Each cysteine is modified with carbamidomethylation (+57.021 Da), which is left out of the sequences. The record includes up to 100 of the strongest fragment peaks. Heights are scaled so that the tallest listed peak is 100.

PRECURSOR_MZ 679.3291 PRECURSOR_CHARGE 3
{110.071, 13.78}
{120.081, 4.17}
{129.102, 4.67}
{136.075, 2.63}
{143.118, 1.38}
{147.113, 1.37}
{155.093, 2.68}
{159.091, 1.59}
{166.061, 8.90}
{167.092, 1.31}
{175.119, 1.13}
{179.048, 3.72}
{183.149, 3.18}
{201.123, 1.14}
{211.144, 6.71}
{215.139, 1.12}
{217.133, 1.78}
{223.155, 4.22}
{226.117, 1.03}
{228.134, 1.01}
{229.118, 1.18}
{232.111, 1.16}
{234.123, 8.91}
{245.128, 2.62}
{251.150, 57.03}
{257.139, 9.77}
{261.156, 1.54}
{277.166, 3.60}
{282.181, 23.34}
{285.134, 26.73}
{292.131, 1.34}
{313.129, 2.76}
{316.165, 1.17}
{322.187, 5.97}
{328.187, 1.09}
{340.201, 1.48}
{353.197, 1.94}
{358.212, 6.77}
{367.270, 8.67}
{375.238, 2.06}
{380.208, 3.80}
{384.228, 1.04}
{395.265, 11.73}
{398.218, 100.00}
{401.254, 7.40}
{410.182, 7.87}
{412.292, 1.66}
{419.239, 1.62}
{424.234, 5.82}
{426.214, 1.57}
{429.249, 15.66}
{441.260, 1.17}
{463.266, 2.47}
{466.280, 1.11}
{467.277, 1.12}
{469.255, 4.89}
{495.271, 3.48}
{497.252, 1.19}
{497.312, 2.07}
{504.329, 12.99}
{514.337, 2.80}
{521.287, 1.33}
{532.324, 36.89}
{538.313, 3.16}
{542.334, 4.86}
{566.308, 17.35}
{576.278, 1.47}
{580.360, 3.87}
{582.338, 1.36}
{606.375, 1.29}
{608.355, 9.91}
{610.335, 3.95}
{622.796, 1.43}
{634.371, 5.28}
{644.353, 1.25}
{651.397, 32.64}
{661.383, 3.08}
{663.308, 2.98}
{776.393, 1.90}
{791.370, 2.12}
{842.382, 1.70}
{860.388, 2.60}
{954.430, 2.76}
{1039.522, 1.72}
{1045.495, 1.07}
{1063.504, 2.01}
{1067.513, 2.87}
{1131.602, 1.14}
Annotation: 147.113 y1; 261.156 y2; 576.278 y4; 663.308 y5; 776.393 y6; 1063.504 y9; 860.388 b7; 129.102 y1-H2O; 1045.495 y9-H2O; 842.382 b7-H2O; 159.091 W immonium
Top hit: KWNTDNTLGTEISWENK 0.90
Mods: none
Molecular formula: C89H134N24O31
Precursor mass error: +0.4 ppm
Cleavages seen: 7 of 16
Specificity: one end was not made by the enzyme
Residues the ladder does not order: K1-T7, G9-E11, W14-E15

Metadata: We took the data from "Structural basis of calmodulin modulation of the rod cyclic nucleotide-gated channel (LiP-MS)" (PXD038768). The sample under study is from Bos taurus. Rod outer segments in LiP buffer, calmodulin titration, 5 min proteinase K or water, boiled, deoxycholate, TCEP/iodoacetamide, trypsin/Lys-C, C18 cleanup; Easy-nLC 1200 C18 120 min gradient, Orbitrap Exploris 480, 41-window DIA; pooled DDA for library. The sample: material: rod outer segment membranes. Enzyme used for proteolysis: trypsin. Fragmentation was carried out by HCD, with Orbitrap Exploris 480 as the instrument.